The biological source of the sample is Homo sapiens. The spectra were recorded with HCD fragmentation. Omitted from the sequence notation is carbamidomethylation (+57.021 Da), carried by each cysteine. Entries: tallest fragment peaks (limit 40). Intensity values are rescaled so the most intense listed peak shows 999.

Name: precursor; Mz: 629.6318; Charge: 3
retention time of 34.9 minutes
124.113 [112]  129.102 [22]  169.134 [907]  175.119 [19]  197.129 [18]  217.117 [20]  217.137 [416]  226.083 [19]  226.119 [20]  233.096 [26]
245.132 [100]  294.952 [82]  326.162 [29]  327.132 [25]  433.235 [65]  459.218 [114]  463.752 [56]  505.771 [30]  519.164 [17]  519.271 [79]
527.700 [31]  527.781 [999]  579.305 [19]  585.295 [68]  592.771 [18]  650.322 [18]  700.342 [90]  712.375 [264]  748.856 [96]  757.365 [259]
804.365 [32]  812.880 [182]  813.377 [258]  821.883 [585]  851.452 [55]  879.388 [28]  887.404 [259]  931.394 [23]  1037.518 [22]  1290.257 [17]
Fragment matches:
459.218: y5
712.375: y7
527.781: y9++
585.295: y10++
700.342: y12++
757.365: y13++
821.883: y14++
887.404: y15++
245.132: b2
851.452: y8-NH3
519.271: y9-NH3++
748.856: y13-NH3++
812.880: y14-H2O++
813.377: y14-NH3++
217.137: a2
Call: LMENTEDWRPRPGTGQ (near certain, 99%)
PTMs: none
Molecular formula: C79H123N25O27S
Matched intensity: 69%
Backbone bonds with an ion: 8 of 15
Precursor neutral mass: 1885.874 Da
Residues whose order the peaks leave open: T5-E6, W8-R9, P10-R11, P12-Q16